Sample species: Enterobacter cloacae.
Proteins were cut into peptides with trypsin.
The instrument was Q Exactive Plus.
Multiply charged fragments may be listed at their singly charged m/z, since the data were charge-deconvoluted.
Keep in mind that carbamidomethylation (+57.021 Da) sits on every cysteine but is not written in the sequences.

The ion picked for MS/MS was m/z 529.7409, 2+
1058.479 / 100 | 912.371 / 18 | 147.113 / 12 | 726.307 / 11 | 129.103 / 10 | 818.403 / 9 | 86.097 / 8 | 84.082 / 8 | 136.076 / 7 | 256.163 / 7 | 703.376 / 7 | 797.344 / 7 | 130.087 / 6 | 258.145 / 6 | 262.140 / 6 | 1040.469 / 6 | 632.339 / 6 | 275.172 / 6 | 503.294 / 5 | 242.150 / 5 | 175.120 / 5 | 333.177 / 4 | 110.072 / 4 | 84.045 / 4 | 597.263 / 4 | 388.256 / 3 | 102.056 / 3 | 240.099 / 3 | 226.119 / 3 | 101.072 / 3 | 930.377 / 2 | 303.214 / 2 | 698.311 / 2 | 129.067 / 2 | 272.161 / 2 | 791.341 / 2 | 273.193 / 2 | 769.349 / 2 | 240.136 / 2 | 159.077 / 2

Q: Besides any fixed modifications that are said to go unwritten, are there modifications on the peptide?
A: Yes (cyclisation to pyroglutamate on the N-terminus).

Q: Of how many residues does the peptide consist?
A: The peptide is 9 residues long.

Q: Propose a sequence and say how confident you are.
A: (pyro)-QRAEEEADK (secure, 99%)

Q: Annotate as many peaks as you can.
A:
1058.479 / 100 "precursor" | 912.371 / 18 "b8" | 147.113 / 12 "y1" | 726.307 / 11 "b6" | 129.103 / 10 "y1-H2O" | 818.403 / 9 "none" | 86.097 / 8 "none" | 84.082 / 8 "imm K-NH3" | 136.076 / 7 "none" | 256.163 / 7 "none" | 703.376 / 7 "none" | 797.344 / 7 "b7" | 130.087 / 6 "y1-NH3" | 258.145 / 6 "none" | 262.140 / 6 "y2" | 1040.469 / 6 "none" | 632.339 / 6 "none" | 275.172 / 6 "none" | 503.294 / 5 "none" | 242.150 / 5 "none" | 175.120 / 5 "none" | 333.177 / 4 "y3" | 110.072 / 4 "none" | 84.045 / 4 "a1" | 597.263 / 4 "b5" | 388.256 / 3 "none" | 102.056 / 3 "imm E" | 240.099 / 3 "none" | 226.119 / 3 "none" | 101.072 / 3 "imm Q" | 930.377 / 2 "none" | 303.214 / 2 "none" | 698.311 / 2 "a6" | 129.067 / 2 "none" | 272.161 / 2 "none" | 791.341 / 2 "y7" | 273.193 / 2 "none" | 769.349 / 2 "a7" | 240.136 / 2 "none" | 159.077 / 2 "none"

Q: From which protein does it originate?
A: Octaprenyl diphosphate synthase (WP5S18C02_43770, A0A6S5JRA5), residues 293 to 301; number of other genes with the same peptide: 6.

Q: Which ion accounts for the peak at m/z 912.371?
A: m/z 912.371 = b8; the first 8 residues (QRAEEEAD), charge 1+.